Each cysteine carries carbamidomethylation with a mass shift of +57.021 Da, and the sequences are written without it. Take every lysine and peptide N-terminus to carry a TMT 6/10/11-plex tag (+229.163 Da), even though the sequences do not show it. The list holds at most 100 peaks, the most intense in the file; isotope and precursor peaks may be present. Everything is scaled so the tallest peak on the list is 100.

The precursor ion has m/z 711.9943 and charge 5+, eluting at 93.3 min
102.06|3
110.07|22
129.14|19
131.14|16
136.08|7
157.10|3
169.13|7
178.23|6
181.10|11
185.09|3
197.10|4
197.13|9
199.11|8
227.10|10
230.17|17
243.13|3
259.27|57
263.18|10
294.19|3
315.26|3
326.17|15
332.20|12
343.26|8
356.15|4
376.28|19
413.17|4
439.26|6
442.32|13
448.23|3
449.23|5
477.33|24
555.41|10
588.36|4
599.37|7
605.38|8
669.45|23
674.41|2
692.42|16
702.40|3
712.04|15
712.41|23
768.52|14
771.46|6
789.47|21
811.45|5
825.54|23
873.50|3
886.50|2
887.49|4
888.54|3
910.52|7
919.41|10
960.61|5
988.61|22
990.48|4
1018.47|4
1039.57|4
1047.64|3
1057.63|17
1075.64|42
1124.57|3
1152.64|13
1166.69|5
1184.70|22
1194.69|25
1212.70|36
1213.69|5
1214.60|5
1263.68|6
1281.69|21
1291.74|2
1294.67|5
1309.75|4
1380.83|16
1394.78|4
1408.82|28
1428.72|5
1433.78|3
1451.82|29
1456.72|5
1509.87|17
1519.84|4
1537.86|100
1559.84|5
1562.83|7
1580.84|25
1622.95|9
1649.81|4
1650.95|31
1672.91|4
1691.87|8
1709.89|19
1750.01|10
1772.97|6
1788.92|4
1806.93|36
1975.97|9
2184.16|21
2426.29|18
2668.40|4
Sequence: LVLNVGYSHPVEIVPEEGIEIEVPSQTK + a sodium ion in place of a proton (+21.982 Da) (site open)
Estimated confidence: fairly high
Protein's organism: Bacillus subtilis | Observed mass: 3554.935 Da
Interpreted peaks:
imm E	102.06
imm H	110.07
reporter ion	129.14
reporter ion	131.14
imm Y	136.08
VG internal	157.10
PV-CO internal	169.13
PS internal	185.09
PV internal	197.13
PE-CO internal	199.11
PE internal	227.10
whole tag	230.17
EI internal	243.13
y(3)-H2O++	294.19
a(1)	315.26
PVE internal	326.17
b(1)	343.26
PEE internal	356.15
y(1)	376.28
PEEG internal	413.17
PVEI internal	439.26
b(2)	442.32
y(2)	477.33
b(3)	555.41
y(3)-NH3	588.36
y(3)	605.38
b(4)	669.45
y(4)-H2O	674.41
y(4)	692.42
b(5)	768.52
y(5)-H2O	771.46
y(5)	789.47
b(6)	825.54
y(6)	888.54
a(7)	960.61
b(7)	988.61
y(7)	1039.57
a(8)	1047.64
b(8)-H2O	1057.63
b(8)	1075.64
y(8)	1152.64
a(9)	1184.70
b(9)-H2O	1194.69
b(9)	1212.70
b(9) M+1	1213.69
y(9)-H2O	1263.68
y(9)	1281.69
b(10)-H2O	1291.74
b(10)	1309.75
a(11)	1380.83
y(10)	1394.78
b(11)	1408.82
y(11)-H2O	1433.78
a(12)	1509.87
b(12)-H2O	1519.84
b(12)	1537.86
y(12)-H2O	1562.83
y(12)	1580.84
a(13)	1622.95
b(13)	1650.95
y(13)-H2O	1691.87
y(13)	1709.89
b(14)	1750.01
y(14)-H2O	1788.92
y(14)	1806.93
b(22)	2668.40

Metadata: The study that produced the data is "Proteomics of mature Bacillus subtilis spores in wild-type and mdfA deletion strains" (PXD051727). Organism: Bacillus subtilis PY79. Recorded for this sample: strain: PY79; material: mature spores; extract: high pH reversed-phase peptide fraction; fraction: 4. Proteolytic enzyme: trypsin. Acquisition was done on Orbitrap Fusion.